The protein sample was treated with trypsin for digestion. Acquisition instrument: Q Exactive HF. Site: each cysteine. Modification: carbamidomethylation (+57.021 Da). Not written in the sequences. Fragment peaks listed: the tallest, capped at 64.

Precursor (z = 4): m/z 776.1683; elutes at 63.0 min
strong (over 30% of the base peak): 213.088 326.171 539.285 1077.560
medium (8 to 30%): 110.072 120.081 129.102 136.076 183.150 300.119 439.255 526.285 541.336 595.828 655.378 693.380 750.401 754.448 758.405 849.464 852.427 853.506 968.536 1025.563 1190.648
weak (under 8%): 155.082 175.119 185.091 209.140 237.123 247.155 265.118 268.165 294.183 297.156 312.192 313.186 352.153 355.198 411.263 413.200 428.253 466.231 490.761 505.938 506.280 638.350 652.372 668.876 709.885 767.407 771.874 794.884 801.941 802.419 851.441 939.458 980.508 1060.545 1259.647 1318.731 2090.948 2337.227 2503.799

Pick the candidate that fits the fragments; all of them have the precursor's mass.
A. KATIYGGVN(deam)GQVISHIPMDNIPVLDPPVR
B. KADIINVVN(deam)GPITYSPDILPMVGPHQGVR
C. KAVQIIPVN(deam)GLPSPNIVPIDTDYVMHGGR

B
Number of matched b and y ions: 2 for A, 22 for B and 1 for C.

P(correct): 99%
What each peak is: 110.072 is immonium H; 136.076 is immonium Y; 155.082 is int. GP; 175.119 is y1; 185.091 is int. SP; 213.088 is int. PD; 237.123 is int. TY-CO; 265.118 is int. TY; 268.165 is int. GPI; 294.183 is int. PIT-H2O; 297.156 is b3-H2O; 300.119 is int. SPD; 312.192 is int. PIT; 313.186 is int. NVV; 326.171 is int. PDI; 352.153 is int. TYS; 428.253 is b4; 439.255 is int. PDIL; 490.761 is y9^2; 505.938 is y14^3; 539.285 is y10^2; 541.336 is b5; 595.828 is y11^2; 638.350 is b6-NH3; 652.372 is y12^2; 655.378 is b6; 668.876 is b13^2; 693.380 is y6; 709.885 is y13^2; 750.401 is y7; 754.448 is b7; 758.405 is y14^2; 849.464 is y8; 853.506 is b8; 968.536 is b9; 980.508 is y9; 1025.563 is b10; 1060.545 is y10-NH3; 1077.560 is y10; 1190.648 is y11; 1318.731 is b13-H2O